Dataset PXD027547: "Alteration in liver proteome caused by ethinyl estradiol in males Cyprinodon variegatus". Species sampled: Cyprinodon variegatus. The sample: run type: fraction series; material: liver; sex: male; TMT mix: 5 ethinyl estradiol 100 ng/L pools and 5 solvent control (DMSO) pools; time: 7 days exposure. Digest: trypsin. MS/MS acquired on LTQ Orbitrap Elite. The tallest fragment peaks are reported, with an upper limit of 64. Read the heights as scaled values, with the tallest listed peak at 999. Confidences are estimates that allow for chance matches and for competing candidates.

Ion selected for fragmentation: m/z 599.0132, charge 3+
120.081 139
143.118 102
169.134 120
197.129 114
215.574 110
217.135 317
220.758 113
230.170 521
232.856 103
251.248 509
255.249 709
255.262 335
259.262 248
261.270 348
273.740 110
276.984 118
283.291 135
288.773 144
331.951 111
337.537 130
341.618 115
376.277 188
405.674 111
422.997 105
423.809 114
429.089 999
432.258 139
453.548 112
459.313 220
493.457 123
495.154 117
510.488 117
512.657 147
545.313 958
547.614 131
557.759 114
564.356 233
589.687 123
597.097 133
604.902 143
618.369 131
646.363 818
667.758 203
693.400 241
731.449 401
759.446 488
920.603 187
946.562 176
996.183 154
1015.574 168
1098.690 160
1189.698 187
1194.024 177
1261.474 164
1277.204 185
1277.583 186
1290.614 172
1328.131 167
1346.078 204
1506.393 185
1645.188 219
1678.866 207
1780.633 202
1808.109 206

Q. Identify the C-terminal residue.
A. Residue: lysine (K).

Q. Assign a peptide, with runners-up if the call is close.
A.
1) (tmt)-SLDTIVPFESTK(tmt) (98%)

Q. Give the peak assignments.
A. [(120.081, "imm F"), (230.170, "whole tag"), (376.277, "y1+"), (459.313, "y2-H2O+"), (545.313, "b3+"), (564.356, "y3+"), (618.369, "a4+"), (646.363, "b4+"), (693.400, "y4+"), (731.449, "a5+"), (759.446, "b5+")]

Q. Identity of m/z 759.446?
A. Assignment for m/z 759.446: b5+, i.e. the first 5 residues (SLDTI), charge 1+.